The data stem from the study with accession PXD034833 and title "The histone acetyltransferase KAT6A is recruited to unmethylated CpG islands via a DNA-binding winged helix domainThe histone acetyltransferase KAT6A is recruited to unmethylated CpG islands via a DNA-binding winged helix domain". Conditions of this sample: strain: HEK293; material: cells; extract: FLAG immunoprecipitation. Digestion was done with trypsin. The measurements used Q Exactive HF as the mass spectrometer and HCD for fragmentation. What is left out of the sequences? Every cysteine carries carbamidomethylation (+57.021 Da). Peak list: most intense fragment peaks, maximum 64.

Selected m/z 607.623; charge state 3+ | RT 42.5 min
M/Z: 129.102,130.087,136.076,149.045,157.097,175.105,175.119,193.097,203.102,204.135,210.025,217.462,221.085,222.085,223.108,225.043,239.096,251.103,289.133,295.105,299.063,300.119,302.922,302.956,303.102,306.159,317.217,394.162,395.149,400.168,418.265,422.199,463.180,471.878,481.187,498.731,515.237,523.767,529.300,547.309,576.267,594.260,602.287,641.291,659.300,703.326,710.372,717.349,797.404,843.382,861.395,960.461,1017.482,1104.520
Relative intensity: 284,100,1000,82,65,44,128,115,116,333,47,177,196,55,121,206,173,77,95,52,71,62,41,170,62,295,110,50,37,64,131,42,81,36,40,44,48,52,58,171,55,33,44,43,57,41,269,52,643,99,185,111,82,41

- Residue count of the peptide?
  Length: 17 residues.

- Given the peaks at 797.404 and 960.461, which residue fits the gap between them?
  The difference is 163.057, which corresponds to tyrosine (Y), residue mass 163.063.

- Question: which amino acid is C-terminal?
  Lysine [K].

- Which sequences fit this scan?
  TTKSPSDSGYSYETIGK (prob. 99%)

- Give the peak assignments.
  204.135,y2
317.217,y3
418.265,y4
547.309,y5
710.372,y6
797.404,y7
960.461,y8
1017.482,y9
1104.520,y10
203.102,b2
861.395,b9
129.102,y1-H2O
130.087,y1-NH3
529.300,y5-H2O
157.097,b3-H2O++
843.382,b9-H2O
422.199,b9-H2O++
175.105,a2
223.108,int. YS-CO
251.103,int. YS
300.119,int. PSD
394.162,int. YET
136.076,imm(Y)